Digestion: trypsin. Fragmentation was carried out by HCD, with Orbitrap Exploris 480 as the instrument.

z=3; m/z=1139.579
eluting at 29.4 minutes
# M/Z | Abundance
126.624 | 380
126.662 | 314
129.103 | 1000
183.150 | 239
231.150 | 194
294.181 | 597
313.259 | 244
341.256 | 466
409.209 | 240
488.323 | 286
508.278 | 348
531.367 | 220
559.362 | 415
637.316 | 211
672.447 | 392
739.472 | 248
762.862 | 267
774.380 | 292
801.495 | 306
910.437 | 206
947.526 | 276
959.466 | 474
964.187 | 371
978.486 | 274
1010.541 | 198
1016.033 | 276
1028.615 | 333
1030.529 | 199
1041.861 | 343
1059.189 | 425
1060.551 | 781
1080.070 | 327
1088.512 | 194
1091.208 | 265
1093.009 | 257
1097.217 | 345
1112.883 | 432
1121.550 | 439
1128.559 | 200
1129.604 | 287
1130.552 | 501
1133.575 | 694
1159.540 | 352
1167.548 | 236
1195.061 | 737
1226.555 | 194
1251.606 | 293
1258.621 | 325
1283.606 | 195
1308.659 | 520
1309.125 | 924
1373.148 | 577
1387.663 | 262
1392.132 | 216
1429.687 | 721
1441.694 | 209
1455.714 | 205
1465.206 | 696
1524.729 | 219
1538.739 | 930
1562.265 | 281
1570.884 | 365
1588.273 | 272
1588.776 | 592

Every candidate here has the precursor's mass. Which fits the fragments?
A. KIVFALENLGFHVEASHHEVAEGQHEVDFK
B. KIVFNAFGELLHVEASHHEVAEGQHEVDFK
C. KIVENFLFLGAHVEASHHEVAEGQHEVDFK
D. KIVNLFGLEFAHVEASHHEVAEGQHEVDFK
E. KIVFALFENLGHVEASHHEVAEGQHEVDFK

Final answer: A, KIVFALENLGFHVEASHHEVAEGQHEVDFK.

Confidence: 99%
Peak labels: 129.103: y1-18; 1538.739: y27^2; 1195.061: y21^2; 1429.687: y25^2; 1465.206: y26^2; 1133.575: precursor-18^3; 294.181: y2; 1588.776: y28^2+i; 1373.148: y24^2; 959.466: y8; 341.256: b3; 1059.189: y28^3; 559.362: b5; 672.447: b6; 1159.540: y10; 508.278: y4; 1028.615: b9; 1080.070: b19^2; 1258.621: y11; 801.495: b7; 1251.606: y22^2; 774.380: y6; 1129.604: b20^2; 488.323: b4; 1562.265: b28^2; 1588.273: y28^2; 762.862: y13^2; 1387.663: y12; 1093.009: y19^2; 313.259: a3; 409.209: y3; 531.367: a5; 1524.729: y13; 637.316: y5; 910.437: y16^2; 1088.512: y9